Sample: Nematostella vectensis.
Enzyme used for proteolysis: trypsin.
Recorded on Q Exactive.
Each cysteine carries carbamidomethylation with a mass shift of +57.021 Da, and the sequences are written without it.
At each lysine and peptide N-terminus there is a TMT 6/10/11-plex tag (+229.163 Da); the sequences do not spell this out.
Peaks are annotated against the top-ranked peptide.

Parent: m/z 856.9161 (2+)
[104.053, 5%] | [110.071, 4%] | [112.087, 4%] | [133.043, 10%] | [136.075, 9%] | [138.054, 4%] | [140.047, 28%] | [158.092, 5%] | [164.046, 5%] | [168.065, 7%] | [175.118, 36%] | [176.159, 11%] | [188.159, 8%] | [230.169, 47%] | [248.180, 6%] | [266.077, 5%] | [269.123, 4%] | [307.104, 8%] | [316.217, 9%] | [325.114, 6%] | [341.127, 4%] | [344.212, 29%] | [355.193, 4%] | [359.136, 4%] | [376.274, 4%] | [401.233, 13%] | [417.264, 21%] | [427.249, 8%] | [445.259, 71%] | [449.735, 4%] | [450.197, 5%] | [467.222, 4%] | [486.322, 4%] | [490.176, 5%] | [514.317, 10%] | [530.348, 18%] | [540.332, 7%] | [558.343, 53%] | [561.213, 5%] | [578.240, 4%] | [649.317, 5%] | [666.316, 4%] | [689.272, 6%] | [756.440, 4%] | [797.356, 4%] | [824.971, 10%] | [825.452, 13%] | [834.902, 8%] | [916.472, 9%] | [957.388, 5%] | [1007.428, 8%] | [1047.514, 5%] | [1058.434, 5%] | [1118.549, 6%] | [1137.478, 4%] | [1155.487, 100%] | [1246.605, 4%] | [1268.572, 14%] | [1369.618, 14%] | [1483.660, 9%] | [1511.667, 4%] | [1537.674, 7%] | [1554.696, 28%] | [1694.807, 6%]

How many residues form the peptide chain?
The peptide is 12 residues long.

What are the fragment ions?
m/z 175.12: y1+ +R
m/z 467.22: y3+ +YE
m/z 666.32: y5+ +AQ
m/z 797.36: y6+ +M
m/z 957.39: y7+ +C
m/z 1058.43: y8+ +T
m/z 1155.49: y9+ +P
m/z 1268.57: y10+ +I
m/z 1369.62: y11+ +T
m/z 344.21: b1+ +N
m/z 445.26: b2+ +T
m/z 558.34: b3+ +I
m/z 756.44: b5+ +PT
m/z 916.47: b6+ +C
m/z 1047.51: b7+ +M
m/z 1118.55: b8+ +A
m/z 1246.61: b9+ +Q
m/z 158.09: y1-NH3+
m/z 450.20: y3-NH3+
m/z 1137.48: y9-H2O+
m/z 427.25: b2-H2O+
m/z 540.33: b3-H2O+
m/z 316.22: a1+
m/z 417.26: a2+
m/z 530.35: a3+
m/z 341.13: PTC-H2O internal
m/z 359.14: PTC internal
m/z 490.18: PTCM internal
m/z 561.21: PTCMA internal
m/z 689.27: PTCMAQ internal
m/z 104.05: Imm-M
m/z 112.09: Imm-R-NH3
m/z 133.04: Imm-C(cam)
m/z 136.08: Imm-Y
m/z 230.17: cleaved tag

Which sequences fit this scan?
NTIPTCMAQYER
Estimated confidence: almost certain
Also possible: none in contention

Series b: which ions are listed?
b1, b2, b3, b5, b6, b7, b8 and b9.